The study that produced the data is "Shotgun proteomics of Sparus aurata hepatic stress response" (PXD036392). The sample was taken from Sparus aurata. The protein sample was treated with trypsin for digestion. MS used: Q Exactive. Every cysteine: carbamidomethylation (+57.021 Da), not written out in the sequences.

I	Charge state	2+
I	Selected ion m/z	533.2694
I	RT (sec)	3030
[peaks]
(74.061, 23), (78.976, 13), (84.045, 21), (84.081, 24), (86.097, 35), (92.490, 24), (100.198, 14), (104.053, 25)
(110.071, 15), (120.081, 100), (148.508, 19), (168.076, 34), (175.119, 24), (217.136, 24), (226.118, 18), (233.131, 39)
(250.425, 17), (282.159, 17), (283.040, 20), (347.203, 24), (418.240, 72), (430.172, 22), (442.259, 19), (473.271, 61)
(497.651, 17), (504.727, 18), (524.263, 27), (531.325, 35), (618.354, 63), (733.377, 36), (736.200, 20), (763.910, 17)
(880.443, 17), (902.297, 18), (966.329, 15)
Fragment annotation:
m/z 74.06: immonium T
m/z 84.05: immonium Q-NH3
m/z 86.10: immonium L/I
m/z 120.08: immonium F
m/z 168.08: b2-H2O
m/z 175.12: y1
m/z 347.20: y3
m/z 418.24: y4
m/z 430.17: b4-H2O
m/z 524.26: p-H2O²⁺
m/z 531.33: y5
m/z 618.35: y6
m/z 733.38: y7
m/z 880.44: y8
Leading candidate: QGFDSLATAR
Confidence: confident, 99%
Elemental formula: C45H72N14O16
Calculated mass: 1064.5251 Da
Bonds covered: 7 of 9
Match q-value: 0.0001
Species: Sparus aurata
Residues the ladder does not order: Q1-G2, T8-A9